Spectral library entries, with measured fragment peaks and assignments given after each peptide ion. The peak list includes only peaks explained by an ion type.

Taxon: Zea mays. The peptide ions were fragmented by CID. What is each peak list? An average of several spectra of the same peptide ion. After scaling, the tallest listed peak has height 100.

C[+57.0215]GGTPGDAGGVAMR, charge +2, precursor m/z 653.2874
348.128	3	a4
358.112	11	b4-H2O
376.121	20	b4
377.196	2	y3
465.719	15	y10(2+)
516.243	6	y11(2+)
530.197	2	b6
533.271	2	y5
590.300	5	y6
627.218	2	b7-H2O
644.279	18	p-H2O(2+)
661.338	14	y7
716.255	5	b8
776.362	3	y8
833.389	11	y9
929.380	2	b11
930.433	100	y10
1031.479	2	y11
1032.480	3	y11+i
1088.493	4	y12
1145.527	2	y13
Conf.: confident

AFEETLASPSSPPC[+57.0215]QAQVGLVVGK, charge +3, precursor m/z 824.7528
402.266	7	y4
560.231	5	b5-H2O
572.368	19	y6
578.237	7	b5
626.247	5	internal PSSPPC[+57.0215]
668.348	7	y13-NH3(2+)
671.438	10	y7
672.432	7	y7+i
673.308	15	b6-H2O
676.861	100	y13(2+)
691.321	30	b6
720.370	19	y14(2+)
744.342	16	b7-H2O
762.359	36	b7
799.494	12	y8
800.500	12	y8+i
812.418	61	y16(2+)
821.390	6	a8
831.380	18	b8-H2O
849.390	38	b8
855.935	32	y17(2+)
870.531	12	y9
891.453	12	y18(2+)
947.992	6	y19(2+)
998.522	4	y20(2+)
1102.494	9	b11-H2O
1120.501	10	b11
1255.680	6	y12
Conf.: confident

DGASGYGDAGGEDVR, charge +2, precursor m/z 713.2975
274.182	8	y2
331.118	8	b4
370.128	9	b5-H2O
388.139	10	b5
533.190	12	b6-H2O
575.268	13	y5
590.211	7	b7-H2O
591.745	24	y12(2+)
632.289	43	y6
703.326	34	y7
704.286	27	p-H2O(2+)
705.238	7	b8-H2O
723.246	9	b8
776.273	6	b9-H2O
794.282	9	b9
818.351	27	y8
875.372	100	y9
1038.434	25	y10
1095.455	33	y11
1182.486	18	y12
Conf.: confident

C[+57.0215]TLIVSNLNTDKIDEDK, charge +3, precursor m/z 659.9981
234.085	14	a2
262.080	12	b2
357.153	23	b3-H2O
375.161	11	b3
506.208	11	y4
652.823	8	y11(2+)
653.314	10	y11(2+)+i
653.978	20	p-H2O(3+)
674.333	12	b6
696.325	66	y12(2+)
737.363	12	y13-NH3(2+)
745.857	62	y13(2+)
746.362	100	y13(2+)+i
771.377	9	b7-NH3
793.890	14	y14-NH3(2+)
802.396	37	y14(2+)
802.899	51	y14(2+)+i
862.405	9	y7
883.434	10	b8-H2O
900.459	7	y16-H2O(2+)
909.467	13	y16(2+)
1077.486	20	y9
Conf.: confident